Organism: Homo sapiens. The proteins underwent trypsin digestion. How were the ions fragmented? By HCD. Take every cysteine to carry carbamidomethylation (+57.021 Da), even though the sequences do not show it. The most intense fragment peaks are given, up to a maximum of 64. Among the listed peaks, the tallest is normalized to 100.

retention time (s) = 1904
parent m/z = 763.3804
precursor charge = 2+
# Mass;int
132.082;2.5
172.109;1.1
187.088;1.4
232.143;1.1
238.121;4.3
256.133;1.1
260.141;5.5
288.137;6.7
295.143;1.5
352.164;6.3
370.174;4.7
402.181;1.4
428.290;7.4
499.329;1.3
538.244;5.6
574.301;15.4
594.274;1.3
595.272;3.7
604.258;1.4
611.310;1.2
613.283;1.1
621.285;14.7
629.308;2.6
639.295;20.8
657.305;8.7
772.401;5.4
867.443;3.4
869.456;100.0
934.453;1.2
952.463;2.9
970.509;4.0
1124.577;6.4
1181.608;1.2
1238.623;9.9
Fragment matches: y2 at 232.143 | y6 at 574.301 | y8 at 772.401 | y9 at 869.456 | y10 at 970.509 | y12 at 1124.577 | y13 at 1181.608 | y14 at 1238.623 | b2 at 288.137 | b4 at 402.181 | b7 at 657.305 | b10 at 952.463 | b6-18 at 538.244 | b7-18 at 639.295 | b10-18 at 934.453 | a2 at 260.141 | a7 at 629.308 | int. PGT-18 at 238.121 | int. PGT at 256.133
Ranked matches:
- TWGGPGTPPTPSGTGR: 99%
Chemical formula: C66H100N20O22
Matched intensity: 79%
From protein: Sesquipedalian-2 (PHETA2, Q6ICB4)
Location: 26-41
Organism: Homo sapiens